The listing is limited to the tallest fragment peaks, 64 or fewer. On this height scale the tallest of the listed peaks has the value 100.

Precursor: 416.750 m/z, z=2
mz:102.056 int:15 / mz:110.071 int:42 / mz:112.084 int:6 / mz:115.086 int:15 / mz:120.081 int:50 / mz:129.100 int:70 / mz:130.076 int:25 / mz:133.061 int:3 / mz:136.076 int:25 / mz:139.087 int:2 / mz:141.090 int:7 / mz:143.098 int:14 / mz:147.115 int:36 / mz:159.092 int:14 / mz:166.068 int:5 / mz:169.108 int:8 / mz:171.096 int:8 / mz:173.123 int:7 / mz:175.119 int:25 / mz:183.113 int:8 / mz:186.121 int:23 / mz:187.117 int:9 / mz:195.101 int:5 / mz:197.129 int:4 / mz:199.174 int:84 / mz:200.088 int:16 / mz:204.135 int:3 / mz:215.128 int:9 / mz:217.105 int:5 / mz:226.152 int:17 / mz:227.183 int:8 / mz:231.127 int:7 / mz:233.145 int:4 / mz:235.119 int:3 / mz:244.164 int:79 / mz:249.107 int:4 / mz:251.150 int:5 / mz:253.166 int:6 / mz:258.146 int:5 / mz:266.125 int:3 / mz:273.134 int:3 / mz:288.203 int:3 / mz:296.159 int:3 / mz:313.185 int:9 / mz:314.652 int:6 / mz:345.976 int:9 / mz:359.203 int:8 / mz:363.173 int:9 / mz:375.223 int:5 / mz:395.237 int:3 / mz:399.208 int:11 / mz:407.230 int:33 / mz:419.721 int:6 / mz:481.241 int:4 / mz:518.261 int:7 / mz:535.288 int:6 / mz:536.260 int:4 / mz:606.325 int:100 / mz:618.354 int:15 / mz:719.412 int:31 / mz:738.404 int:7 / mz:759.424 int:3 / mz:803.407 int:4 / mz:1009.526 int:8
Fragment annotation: [(147.115, "y1 +K"), (244.164, "y2 +P"), (407.230, "y3 +Y"), (535.288, "y4 +Q"), (606.325, "y5 +A"), (719.412, "y6 +I"), (518.261, "y4-NH3"), (313.185, "IAQ internal"), (136.076, "Imm-Y")]
Match: LIAQYPK
Conf.: 0.85
Alternative assignments: LLAQYPK (confidence 0.15)
Modifications: none; Formula: C40H65N9O10; Precursor neutral mass: 831.485 Da

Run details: Protein cleavage by trypsin.